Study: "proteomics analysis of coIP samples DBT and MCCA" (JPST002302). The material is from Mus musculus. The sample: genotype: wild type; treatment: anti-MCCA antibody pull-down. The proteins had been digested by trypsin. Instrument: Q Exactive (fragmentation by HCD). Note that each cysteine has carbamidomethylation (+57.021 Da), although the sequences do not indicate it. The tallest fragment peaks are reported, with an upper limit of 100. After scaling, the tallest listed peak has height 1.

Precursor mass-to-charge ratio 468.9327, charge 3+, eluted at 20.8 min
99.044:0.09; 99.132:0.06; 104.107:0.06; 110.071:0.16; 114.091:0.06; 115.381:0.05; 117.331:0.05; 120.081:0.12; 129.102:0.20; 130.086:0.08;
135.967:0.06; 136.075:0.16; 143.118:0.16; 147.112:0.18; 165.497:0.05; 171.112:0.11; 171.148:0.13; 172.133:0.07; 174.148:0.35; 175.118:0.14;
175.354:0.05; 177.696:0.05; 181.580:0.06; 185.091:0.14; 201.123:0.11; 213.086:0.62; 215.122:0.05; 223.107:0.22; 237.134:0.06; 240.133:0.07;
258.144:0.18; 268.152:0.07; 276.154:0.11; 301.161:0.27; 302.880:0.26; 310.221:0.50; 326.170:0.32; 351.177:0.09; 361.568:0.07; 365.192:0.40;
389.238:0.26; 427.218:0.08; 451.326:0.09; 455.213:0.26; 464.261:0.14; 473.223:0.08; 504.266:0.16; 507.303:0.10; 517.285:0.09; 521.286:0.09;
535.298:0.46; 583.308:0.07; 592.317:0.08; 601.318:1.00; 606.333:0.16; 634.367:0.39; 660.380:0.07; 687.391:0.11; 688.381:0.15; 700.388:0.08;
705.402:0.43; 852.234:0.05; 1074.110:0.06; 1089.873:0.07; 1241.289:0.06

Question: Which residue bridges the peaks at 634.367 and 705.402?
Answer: The gap amounts to 71.035; the matching residue is alanine (A) at residue mass 71.037.

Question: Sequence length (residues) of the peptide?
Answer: The peptide is 13 residues long.

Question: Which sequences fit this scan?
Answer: LNHVAVAVPDLEK
Assignment confidence: 99%

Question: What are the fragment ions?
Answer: 110.071: imm(H), 129.102: y1-H2O, 130.086: y1-NH3, 143.118: internal-VA-CO, 147.112: y1, 171.112: internal-VA, 185.091: internal-PD-CO, 213.086: internal-PD, 237.134: internal-HV, 258.144: y2-H2O, 268.152: b5 2+, 276.154: y2, 301.161: y5 2+, 326.170: internal-PDL, 351.177: internal-NHV, 365.192: b3, 389.238: y3, 455.213: internal-PDLE, 464.261: b4, 504.266: y4, 507.303: a5, 517.285: b5-H2O, 535.298: b5, 583.308: y5-H2O, 601.318: y5, 634.367: b6, 687.391: b7-H2O, 688.381: b7-NH3, 700.388: y6, 705.402: b7

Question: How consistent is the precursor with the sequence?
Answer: The error is -0.7 ppm, given a calculated m/z of 468.9330.

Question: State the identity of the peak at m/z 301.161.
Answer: Peak at m/z 301.161, assigned y5 2+: the last 5 residues (PDLEK), charge 2+.